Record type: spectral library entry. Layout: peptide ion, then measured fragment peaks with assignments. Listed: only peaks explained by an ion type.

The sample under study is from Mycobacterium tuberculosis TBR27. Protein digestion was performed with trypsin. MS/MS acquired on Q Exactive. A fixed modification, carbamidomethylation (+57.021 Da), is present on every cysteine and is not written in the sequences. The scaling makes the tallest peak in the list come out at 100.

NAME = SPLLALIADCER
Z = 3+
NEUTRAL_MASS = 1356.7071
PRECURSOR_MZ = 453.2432
m/z	Int.	assignment
133.043	4	C(cam) immonium
157.096	5	a2
157.133	4	int. LA-CO
158.092	3	y1-NH3
159.076	3	int. AD-CO
175.119	26	y1
183.149	10	int. PL-CO
185.092	5	b2
185.129	4	int. LA
187.071	5	int. AD
199.180	4	int. LL-CO
211.144	17	int. PL
227.175	3	int. LL
276.064	3	int. DC
280.166	8	b3-H2O
287.134	3	y2-NH3
290.080	5	int. CE
298.176	17	b3
298.212	4	int. LLA
304.161	9	y2
324.228	12	int. PLL
347.101	2	int. ADC
383.262	4	a4
393.251	4	b4-H2O
395.265	12	int. PLLA
405.106	2	int. DCE
411.259	14	b4
447.165	8	y3-NH3
464.192	66	y3
464.286	13	b5-H2O
482.297	49	b5
508.353	6	int. PLLAL
561.207	2	y4-H2O
562.194	6	y4-NH3
567.386	13	a6
577.370	13	b6-H2O
579.219	58	y4
595.380	24	b6
632.243	4	y5-H2O
633.229	5	y5-NH3
650.255	100	y5
763.338	13	y6
Certainty: 0.99

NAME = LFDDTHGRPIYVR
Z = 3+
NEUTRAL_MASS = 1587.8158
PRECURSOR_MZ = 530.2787
m/z	Int.	assignment
120.081	69	F immonium
136.076	5	Y immonium
157.109	3	y1-H2O
158.092	3	y1-NH3
175.119	37	y1
233.165	58	a2
239.113	4	int. TH
261.159	7	b2
263.102	4	int. FD
274.187	3	y2
374.209	3	int. PIY
402.251	3	y6++
420.225	4	y3-NH3
430.757	10	y7++
437.251	4	y3
490.774	11	y8-NH3++
499.288	16	y8++
540.808	4	y9-H2O++
541.301	7	y9-NH3++
549.812	73	y9++
598.321	4	y10-H2O++
598.815	8	y10-NH3++
607.325	54	y10++
647.389	24	y5
655.833	4	y11-H2O++
656.329	16	y11-NH3++
664.838	100	y11++
729.367	4	y12-H2O++
729.863	8	y12-NH3++
738.373	76	y12++
843.483	21	y7-NH3
980.539	4	y8-NH3
Certainty: 0.99

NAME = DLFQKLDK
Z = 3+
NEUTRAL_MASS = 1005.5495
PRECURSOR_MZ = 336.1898
m/z	Int.	assignment
120.081	72	F immonium
129.102	25	y1-H2O
130.086	15	y1-NH3
147.113	17	y1
201.124	100	a2
229.119	7	b2
243.649	1	y4-NH3++
244.130	3	y2-H2O
245.113	3	y2-NH3
262.140	19	y2
276.134	9	int. FQ
307.188	5	y5-H2O++
357.213	7	y3-H2O
370.246	3	int. QKL
375.225	20	y3
381.215	3	y6-NH3++
389.727	14	y6++
485.307	4	y4-H2O
503.319	17	y4
517.314	3	int. LFQK
613.370	6	y5-H2O
631.376	7	y5
Certainty: 0.99

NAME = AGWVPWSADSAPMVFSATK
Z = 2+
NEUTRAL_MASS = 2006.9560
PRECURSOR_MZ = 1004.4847
m/z	Int.	assignment
129.102	2	y1-H2O
159.092	77	W immonium
197.127	3	int. VP
244.108	12	int. GW
248.160	3	y2
256.145	26	int. PW-CO
284.139	29	int. PW
315.145	100	b3
319.195	3	y3
371.171	15	int. PWS
386.218	19	a4
406.228	11	y4
414.214	12	b4
553.297	14	y5
557.234	15	int. PWSAD
789.377	4	y15-NH3++
797.881	12	y15++
880.456	48	y8
951.498	13	y9
1038.532	14	y10
1153.569	17	y11
1154.556	5	y11 iso1
1311.625	32	y13
1312.611	16	y13 iso1
1594.761	30	y15
Certainty: 0.99